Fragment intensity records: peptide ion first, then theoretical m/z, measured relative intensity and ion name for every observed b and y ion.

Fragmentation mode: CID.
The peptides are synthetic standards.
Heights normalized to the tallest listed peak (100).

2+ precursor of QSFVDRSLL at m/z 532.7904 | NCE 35
```
216.10 ... 11 [b2+]
245.19 ... 10 [y2+]
332.22 ... 4 [y3+]
351.71 ... 4 [y6++]
363.17 ... 12 [b3+]
367.19 ... 1 [b6++]
410.70 ... 5 [b7++]
425.25 ... 10 [y7++]
462.23 ... 11 [b4+]
467.24 ... 84 [b8++]
468.76 ... 6 [y8++]
488.32 ... 42 [y4+]
577.26 ... 5 [b5+]
603.35 ... 100 [y5+]
702.41 ... 35 [y6+]
733.36 ... 5 [b6+]
820.39 ... 6 [b7+]
849.48 ... 33 [y7+]
933.48 ... 10 [b8+]
936.51 ... 5 [y8+]
```

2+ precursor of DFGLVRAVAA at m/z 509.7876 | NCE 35
```
161.09 ... 18 [y2+]
260.16 ... 2 [y3+]
263.10 ... 9 [b2+]
320.12 ... 13 [b3+]
331.20 ... 2 [y4+]
344.69 ... 1 [b6++]
378.74 ... 4 [y8++]
380.21 ... 4 [b7++]
429.75 ... 35 [b8++]
433.21 ... 32 [b4+]
452.27 ... 10 [y9++]
465.26 ... 99 [b9++]
487.30 ... 36 [y5+]
532.28 ... 14 [b5+]
586.37 ... 62 [y6+]
688.38 ... 6 [b6+]
699.45 ... 4 [y7+]
756.47 ... 36 [y8+]
759.41 ... 12 [b7+]
858.48 ... 100 [b8+]
929.52 ... 5 [b9+]
```

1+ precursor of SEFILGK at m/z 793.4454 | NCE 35
```
317.22 ... 62 [y3+]
364.15 ... 100 [b3+]
430.30 ... 25 [y4+]
477.23 ... 92 [b4+]
577.37 ... 75 [y5+]
590.32 ... 32 [b5+]
647.34 ... 10 [b6+]
706.41 ... 2 [y6+]
```

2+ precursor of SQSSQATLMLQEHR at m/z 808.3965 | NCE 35
```
303.13 ... 5 [b3+]
312.18 ... 28 [y2+]
441.22 ... 28 [y3+]
514.27 ... 3 [y8++]
518.22 ... 5 [b5+]
549.79 ... 3 [y9++]
569.28 ... 59 [y4+]
589.26 ... 8 [b6+]
613.82 ... 4 [y10++]
657.34 ... 33 [y11++]
682.36 ... 86 [y5+]
690.31 ... 5 [b7+]
700.85 ... 79 [y12++]
721.34 ... 3 [b13++]
764.88 ... 9 [y13++]
813.40 ... 33 [y6+]
926.49 ... 67 [y7+]
934.43 ... 13 [b9+]
1027.54 ... 100 [y8+]
1047.51 ... 11 [b10+]
1098.57 ... 83 [y9+]
1175.57 ... 7 [b11+]
1226.63 ... 21 [y10+]
1304.62 ... 9 [b12+]
1313.66 ... 13 [y11+]
1400.70 ... 21 [y12+]
1441.67 ... 17 [b13+]
```

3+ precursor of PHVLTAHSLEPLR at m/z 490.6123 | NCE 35
```
175.12 ... 3 [y1+]
235.12 ... 45 [b2+]
257.65 ... 2 [y4++]
288.20 ... 2 [y2+]
314.19 ... 2 [y5++]
334.19 ... 9 [b3+]
357.71 ... 3 [y6++]
378.71 ... 25 [b7++]
385.26 ... 18 [y3+]
422.23 ... 18 [b8++]
426.24 ... 13 [y7++]
447.27 ... 12 [b4+]
461.76 ... 61 [y8++]
478.77 ... 22 [b9++]
512.28 ... 9 [y9++]
514.30 ... 13 [y4+]
543.29 ... 15 [b10++]
548.32 ... 3 [b5+]
568.82 ... 22 [y10++]
591.82 ... 2 [b11++]
618.36 ... 100 [y11++]
619.36 ... 21 [b6+]
627.38 ... 15 [y5+]
648.36 ... 3 [b12++]
686.89 ... 13 [y12++]
714.41 ... 26 [y6+]
756.42 ... 1 [b7+]
851.47 ... 4 [y7+]
```

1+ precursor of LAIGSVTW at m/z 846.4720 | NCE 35
```
306.14 ... 9 [y2+]
355.23 ... 6 [b4+]
405.21 ... 8 [y3+]
442.27 ... 13 [b5+]
492.25 ... 6 [y4+]
541.33 ... 78 [b6+]
549.27 ... 22 [y5+]
642.38 ... 66 [b7+]
662.35 ... 100 [y6+]
733.39 ... 8 [y7+]
```

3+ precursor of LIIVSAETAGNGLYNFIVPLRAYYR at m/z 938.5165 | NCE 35
```
340.26 ... 5 [b3+]
439.33 ... 4 [b4+]
469.76 ... 18 [y7++]
519.30 ... 11 [y8++]
526.36 ... 3 [b5+]
572.28 ... 1 [y4+]
575.84 ... 2 [y9++]
597.40 ... 3 [b6+]
649.37 ... 4 [y10++]
706.40 ... 7 [y11++]
726.44 ... 6 [b7+]
728.38 ... 2 [y5+]
787.93 ... 10 [y12++]
827.49 ... 8 [b8+]
841.47 ... 3 [y6+]
844.47 ... 9 [y13++]
872.98 ... 33 [y14++]
898.52 ... 18 [b9+]
930.00 ... 11 [y15++]
955.55 ... 3 [b10+]
958.51 ... 100 [y16++]
994.03 ... 36 [y17++]
1037.59 ... 3 [y8+]
1044.55 ... 32 [y18++]
1069.59 ... 3 [b11+]
1109.08 ... 34 [y19++]
1121.63 ... 4 [b21++]
1126.61 ... 4 [b12+]
1144.59 ... 8 [y20++]
1150.67 ... 2 [y9+]
1157.15 ... 2 [b22++]
1188.11 ... 53 [y21++]
1237.65 ... 22 [y22++]
1238.68 ... 15 [b23++]
1239.69 ... 2 [b13+]
1294.19 ... 5 [y23++]
1297.74 ... 1 [y10+]
1320.22 ... 2 [b24++]
```

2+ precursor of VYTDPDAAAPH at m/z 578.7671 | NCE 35
```
253.13 ... 8 [y2+]
263.14 ... 34 [b2+]
324.17 ... 10 [y3+]
339.66 ... 7 [y7++]
364.19 ... 13 [b3+]
395.20 ... 7 [y4+]
397.18 ... 1 [y8++]
447.70 ... 5 [y9++]
466.24 ... 20 [y5+]
479.21 ... 36 [b4+]
529.23 ... 19 [y10++]
678.32 ... 59 [y7+]
691.29 ... 3 [b6+]
762.33 ... 5 [b7+]
793.35 ... 24 [y8+]
833.37 ... 19 [b8+]
894.40 ... 100 [y9+]
904.40 ... 9 [b9+]
1057.46 ... 1 [y10+]
```

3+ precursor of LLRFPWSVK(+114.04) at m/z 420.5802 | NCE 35
```
180.62 ... 5 [y2++]
192.14 ... 2 [b3++]
224.13 ... 8 [y3++]
227.18 ... 21 [b2+]
261.16 ... 44 [y1+]
314.20 ... 7 [b5++]
317.17 ... 1 [y4++]
360.22 ... 30 [y2+]
365.70 ... 3 [y5++]
407.24 ... 100 [b6++]
439.23 ... 2 [y6++]
447.26 ... 25 [y3+]
450.76 ... 34 [b7++]
500.29 ... 20 [b8++]
517.28 ... 51 [y7++]
530.34 ... 4 [b4+]
573.82 ... 68 [y8++]
633.34 ... 2 [y4+]
813.48 ... 7 [b6+]
900.51 ... 3 [b7+]
```

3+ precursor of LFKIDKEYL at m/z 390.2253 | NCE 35
```
132.10 ... 2 [y1+]
261.16 ... 2 [b2+]
276.66 ... 2 [y4++]
454.76 ... 12 [y7++]
519.29 ... 8 [b8++]
528.29 ... 100 [y8++]
667.33 ... 1 [y5+]
780.41 ... 3 [y6+]
```